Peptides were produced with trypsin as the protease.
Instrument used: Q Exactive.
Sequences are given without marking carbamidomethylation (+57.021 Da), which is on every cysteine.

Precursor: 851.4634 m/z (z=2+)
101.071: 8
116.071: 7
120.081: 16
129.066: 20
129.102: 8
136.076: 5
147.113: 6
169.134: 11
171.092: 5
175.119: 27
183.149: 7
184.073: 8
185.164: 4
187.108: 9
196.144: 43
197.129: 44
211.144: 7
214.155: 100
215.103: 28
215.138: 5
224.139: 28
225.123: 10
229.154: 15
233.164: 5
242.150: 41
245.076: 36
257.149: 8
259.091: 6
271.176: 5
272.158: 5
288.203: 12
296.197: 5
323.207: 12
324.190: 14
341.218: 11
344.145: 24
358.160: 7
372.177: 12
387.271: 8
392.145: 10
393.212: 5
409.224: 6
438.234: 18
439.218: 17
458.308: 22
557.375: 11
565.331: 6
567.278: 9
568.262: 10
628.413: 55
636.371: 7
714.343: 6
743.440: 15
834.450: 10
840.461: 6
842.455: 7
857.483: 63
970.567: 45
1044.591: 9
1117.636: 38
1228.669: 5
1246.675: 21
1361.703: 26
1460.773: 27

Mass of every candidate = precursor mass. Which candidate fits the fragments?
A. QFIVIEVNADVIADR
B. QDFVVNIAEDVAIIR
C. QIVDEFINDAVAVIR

Best fit: C
Compare the matched b and y ions: 2 for A, 2 for B and 15 for C.

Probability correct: 99%
Annotation:
101.071: a1+
120.081: Imm-F
175.119: y1+
187.108: int(VD-CO)
214.155: a2+
215.103: int(VD)
224.139: b2-H2O+
225.123: b2-NH3+
242.150: b2+
245.076: int(DE)
271.176: y2-NH3+
288.203: y2+
323.207: b3-H2O+
324.190: b3-NH3+
341.218: b3+
344.145: int(VDE)
387.271: y3+
392.145: int(DEF)
438.234: b4-H2O+
439.218: b4-NH3+
458.308: y4+
557.375: y5+
567.278: b5-H2O+
568.262: b5-NH3+
628.413: y6+
714.343: b6-H2O+
743.440: y7+
840.461: y8-NH3+
842.455: precursor-H2O++
857.483: y8+
970.567: y9+
1117.636: y10+
1228.669: y11-H2O+
1246.675: y11+
1361.703: y12+
1460.773: y13+